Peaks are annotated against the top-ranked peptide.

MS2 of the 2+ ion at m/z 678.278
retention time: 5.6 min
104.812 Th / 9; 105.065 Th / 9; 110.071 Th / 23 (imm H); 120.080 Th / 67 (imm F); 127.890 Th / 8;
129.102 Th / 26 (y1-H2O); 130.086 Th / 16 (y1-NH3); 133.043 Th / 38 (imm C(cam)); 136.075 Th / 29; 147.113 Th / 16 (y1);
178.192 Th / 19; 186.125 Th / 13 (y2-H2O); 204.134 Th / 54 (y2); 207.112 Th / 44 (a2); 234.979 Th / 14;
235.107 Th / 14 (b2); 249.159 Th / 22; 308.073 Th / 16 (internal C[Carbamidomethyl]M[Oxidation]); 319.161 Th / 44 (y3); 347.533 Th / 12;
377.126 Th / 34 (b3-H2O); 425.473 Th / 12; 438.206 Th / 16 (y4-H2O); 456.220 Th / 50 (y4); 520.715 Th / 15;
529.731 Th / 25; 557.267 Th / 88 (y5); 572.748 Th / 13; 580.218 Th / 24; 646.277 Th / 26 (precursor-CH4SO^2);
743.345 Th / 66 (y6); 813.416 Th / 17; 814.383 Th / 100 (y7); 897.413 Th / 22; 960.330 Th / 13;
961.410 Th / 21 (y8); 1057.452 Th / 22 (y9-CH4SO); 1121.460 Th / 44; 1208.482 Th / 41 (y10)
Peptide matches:
1) FSC[Carbamidomethyl]M[Oxidation]AWTHDGK, 99%
Modifications: carbamidomethylation on C3 and oxidation on M4
Monoisotopic mass: 1354.5434 Da
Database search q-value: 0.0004
Neutral mass: 1354.541 Da

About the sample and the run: Proteins were subjected to digestion with trypsin. Analysis was carried out on Orbitrap Fusion Lumos.